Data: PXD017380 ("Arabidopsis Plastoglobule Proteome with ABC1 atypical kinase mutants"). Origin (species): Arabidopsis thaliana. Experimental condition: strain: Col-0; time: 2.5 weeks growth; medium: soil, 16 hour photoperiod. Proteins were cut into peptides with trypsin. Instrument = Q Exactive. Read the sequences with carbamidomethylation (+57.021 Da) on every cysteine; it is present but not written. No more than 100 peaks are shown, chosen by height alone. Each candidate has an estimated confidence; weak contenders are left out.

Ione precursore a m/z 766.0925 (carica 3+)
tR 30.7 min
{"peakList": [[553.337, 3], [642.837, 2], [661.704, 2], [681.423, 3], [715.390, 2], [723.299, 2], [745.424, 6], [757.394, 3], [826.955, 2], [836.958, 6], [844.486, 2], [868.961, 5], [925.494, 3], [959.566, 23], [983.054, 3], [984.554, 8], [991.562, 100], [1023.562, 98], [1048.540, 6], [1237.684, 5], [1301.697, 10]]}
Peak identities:
- 745.424: y7
- 844.486: y8 +V
- 1048.540: y10 +GM[Oxidation]
- 868.961: y16^2+
- 925.494: y17^2+ +I
- 1023.562: y19^2+ +PV
- 984.554: y10-64
- 1301.697: y13-64
- 836.958: y16-64^2+
- 991.562: y19-64^2+
- 553.337: internal PVIKD
Plausible peptides: {"HIPVIKDKGM[Oxidation]IGM[Oxidation]VSIGDVVR": 0.90}
Modified residues: oxidation on M10 and oxidation on M13
Molecular formula: C100H174N28O29S2
Monoisotopic mass: 2295.2443 Da
Error: +4.9 ppm
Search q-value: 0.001
Precursor neutral mass: 2295.256 Da